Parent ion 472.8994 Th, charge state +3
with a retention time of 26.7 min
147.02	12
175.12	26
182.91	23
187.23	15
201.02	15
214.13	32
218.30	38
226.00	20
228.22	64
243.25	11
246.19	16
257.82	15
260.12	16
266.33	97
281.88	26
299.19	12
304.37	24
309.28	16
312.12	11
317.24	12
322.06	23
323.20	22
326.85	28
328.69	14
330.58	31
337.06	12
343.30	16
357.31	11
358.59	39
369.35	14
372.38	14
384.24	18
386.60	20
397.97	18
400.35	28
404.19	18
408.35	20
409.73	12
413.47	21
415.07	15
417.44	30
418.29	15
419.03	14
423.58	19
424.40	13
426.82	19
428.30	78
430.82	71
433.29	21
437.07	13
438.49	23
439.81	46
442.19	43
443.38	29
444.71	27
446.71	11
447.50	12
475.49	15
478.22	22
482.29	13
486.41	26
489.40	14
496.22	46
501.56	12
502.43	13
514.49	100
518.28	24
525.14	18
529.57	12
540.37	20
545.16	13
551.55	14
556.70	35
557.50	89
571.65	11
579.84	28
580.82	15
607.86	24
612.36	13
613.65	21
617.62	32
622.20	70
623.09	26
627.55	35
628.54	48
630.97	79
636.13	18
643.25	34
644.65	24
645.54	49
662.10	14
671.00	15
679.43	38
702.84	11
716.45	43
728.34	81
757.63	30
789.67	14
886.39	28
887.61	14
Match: RAAEEAEEARER
Reliability: confident
Other candidates: none found
Modified residues: none
Calculated monoisotopic mass: 1415.6753 Da
Mass error: +0.7 ppm
Bonds covered: 8 of 11
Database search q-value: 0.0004
Protein match: Plectin (PLEC, A0A3Q1MRS3)
Location: 2255-2266
Organism: Bos taurus
Observed mass: 1415.676 Da
Order not fixed by the main ion series: A3-E4, E8-R10
Fragment assignments: 175.12 [y1+] | 304.37 [y2+] | 789.67 [y6+] | 430.82 [y7++] | 630.97 [y11++] | 228.22 [b2+] | 428.30 [b4+] | 628.54 [b6+] | 757.63 [b7+] | 622.20 [b11++] | 557.50 [b5+ or b10++]

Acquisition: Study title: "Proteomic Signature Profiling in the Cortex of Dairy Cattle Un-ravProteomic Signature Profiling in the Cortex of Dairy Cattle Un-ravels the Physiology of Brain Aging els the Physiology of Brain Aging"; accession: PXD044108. The sample analysed here came from Bos taurus. The sample: material: brain cortex; health: healthy; treatment: adult (7-12 years). The sample was digested using trypsin. The spectra come from LTQ Orbitrap, and fragmentation was by CID. Fragments were measured at unit resolution, so match them within 0.5 m/z.